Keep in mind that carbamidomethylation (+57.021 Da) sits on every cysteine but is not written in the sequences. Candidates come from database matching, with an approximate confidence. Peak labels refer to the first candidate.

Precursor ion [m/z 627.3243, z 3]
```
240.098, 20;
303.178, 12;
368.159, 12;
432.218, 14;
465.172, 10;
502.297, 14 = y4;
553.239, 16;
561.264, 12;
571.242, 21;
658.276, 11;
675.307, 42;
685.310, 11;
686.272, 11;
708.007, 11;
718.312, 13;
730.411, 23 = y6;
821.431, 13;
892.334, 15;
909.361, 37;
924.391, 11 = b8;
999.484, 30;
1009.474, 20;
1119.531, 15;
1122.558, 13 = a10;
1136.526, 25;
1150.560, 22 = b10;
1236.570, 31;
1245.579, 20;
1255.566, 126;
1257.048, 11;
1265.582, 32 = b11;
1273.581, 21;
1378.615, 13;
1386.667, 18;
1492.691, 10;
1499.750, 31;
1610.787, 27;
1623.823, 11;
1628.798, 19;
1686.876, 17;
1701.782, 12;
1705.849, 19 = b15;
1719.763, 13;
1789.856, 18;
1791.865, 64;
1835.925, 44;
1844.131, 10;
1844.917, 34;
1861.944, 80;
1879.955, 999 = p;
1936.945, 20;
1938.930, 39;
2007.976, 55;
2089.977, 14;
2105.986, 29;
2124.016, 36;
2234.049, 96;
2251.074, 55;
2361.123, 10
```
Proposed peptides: {"GHYTIGKEIIDLVLDR with a calcium ion in place of two protons (+37.947 Da); the site is not settled": "toss-up"}
Neutral mass: 1878.951 Da

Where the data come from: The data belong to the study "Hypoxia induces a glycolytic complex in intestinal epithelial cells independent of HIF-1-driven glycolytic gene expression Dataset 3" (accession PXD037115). The sample originates from Homo sapiens. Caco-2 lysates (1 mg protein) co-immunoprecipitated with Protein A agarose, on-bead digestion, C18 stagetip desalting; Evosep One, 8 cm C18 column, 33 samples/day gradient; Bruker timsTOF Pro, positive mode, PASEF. Experimental condition: strain: Caco-2; material: cells. Digestion: trypsin. Fragment peaks have been charge-reduced to 1+ wherever their charge could be determined.